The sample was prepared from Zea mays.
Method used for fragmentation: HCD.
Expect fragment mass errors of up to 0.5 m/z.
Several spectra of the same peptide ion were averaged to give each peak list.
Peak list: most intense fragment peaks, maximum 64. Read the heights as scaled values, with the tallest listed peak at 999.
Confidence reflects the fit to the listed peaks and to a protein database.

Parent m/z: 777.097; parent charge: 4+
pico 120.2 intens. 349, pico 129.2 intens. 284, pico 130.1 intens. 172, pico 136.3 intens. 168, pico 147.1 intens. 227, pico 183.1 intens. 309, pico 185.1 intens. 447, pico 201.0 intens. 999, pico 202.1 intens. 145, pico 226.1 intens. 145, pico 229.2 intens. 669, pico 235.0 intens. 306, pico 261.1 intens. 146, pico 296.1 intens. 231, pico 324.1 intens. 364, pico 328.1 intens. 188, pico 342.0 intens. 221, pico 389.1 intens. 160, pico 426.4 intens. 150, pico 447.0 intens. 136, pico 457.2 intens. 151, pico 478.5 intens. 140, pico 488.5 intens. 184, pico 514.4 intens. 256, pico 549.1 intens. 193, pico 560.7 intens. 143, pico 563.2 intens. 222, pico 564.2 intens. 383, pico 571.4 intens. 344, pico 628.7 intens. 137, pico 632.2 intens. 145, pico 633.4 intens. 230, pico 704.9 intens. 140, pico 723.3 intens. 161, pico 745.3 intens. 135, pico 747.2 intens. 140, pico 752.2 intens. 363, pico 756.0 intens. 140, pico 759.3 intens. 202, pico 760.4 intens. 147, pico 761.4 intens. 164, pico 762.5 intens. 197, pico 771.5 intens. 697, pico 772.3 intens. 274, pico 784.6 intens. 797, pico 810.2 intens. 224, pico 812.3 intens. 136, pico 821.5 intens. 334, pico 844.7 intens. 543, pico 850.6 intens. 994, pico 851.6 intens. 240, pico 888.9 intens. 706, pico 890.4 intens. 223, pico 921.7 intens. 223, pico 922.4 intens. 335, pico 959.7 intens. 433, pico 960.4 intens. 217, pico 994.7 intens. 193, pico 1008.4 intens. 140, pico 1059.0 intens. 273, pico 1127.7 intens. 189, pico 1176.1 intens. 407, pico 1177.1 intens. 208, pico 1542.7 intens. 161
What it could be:
1. EVIVDPTPHEANN(deam)FPSTDNHEENEQNK [about even]
2. EVIVDPTPHEAN(deam)NFPSTDNHEENEQNK [about even]
Same sequence; the site is what is uncertain.
Fragment assignments for the first candidate:
a2: 201.0
y13²⁺: 771.5
b2: 229.2
y14²⁺: 844.7
y16²⁺: 959.7
b3-H2O: 324.1
imm F: 120.2
y9²⁺: 571.4
y24³⁺: 922.4
y1-H2O: 129.2
y8²⁺: 514.4
y1: 147.1
y7: 890.4
b3: 342.0
y13-H2O²⁺: 762.5
y6: 761.4
y3: 389.1
b8²⁺: 426.4
y2: 261.1
y5: 632.2